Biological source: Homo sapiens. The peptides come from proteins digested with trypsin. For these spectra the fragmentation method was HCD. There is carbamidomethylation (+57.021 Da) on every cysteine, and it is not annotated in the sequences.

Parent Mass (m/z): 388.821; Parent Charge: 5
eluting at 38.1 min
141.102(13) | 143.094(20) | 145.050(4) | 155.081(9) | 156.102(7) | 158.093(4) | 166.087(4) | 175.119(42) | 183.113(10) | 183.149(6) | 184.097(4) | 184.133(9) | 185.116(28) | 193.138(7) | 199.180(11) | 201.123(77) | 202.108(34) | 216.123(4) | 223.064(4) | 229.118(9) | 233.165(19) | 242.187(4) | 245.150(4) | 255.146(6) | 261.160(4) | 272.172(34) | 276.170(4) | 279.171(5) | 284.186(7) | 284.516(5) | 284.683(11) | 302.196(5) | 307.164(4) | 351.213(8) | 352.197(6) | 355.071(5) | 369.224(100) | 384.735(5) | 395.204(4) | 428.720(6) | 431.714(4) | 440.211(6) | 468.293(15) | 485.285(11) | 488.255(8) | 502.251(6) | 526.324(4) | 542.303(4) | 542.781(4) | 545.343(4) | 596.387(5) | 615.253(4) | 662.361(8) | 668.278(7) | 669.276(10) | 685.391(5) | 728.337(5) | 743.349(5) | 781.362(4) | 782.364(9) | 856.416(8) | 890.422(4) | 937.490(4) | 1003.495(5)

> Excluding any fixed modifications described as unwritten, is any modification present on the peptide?
Modifications to report: none.

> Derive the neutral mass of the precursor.
1939.069 Da, the result of (m/z minus 1.00728) times 5.

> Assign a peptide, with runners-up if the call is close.
DLLFKDSAHGFLKVPPR (almost certain)

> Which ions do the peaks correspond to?
158.09 = y1-NH3; 175.12 = y1; 185.12 = y3^2; 201.12 = a2; 229.12 = b2; 233.17 = LF-CO internal; 242.19 = LK internal; 255.15 = y2-NH3; 261.16 = LF internal; 272.17 = y2; 276.17 = FK internal; 351.21 = y3-H2O; 352.20 = y3-NH3; 369.22 = y3; 468.29 = y4; 596.39 = y5; 662.36 = y12^2

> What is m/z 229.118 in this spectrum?
m/z 229.118 = b2; the first 2 residues (DL), charge 1+.

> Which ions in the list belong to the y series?
y1, y2, y3, y4, y5 and y12.

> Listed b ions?
b2.

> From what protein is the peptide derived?
Serotransferrin (TF, P02787), residues 311 to 327.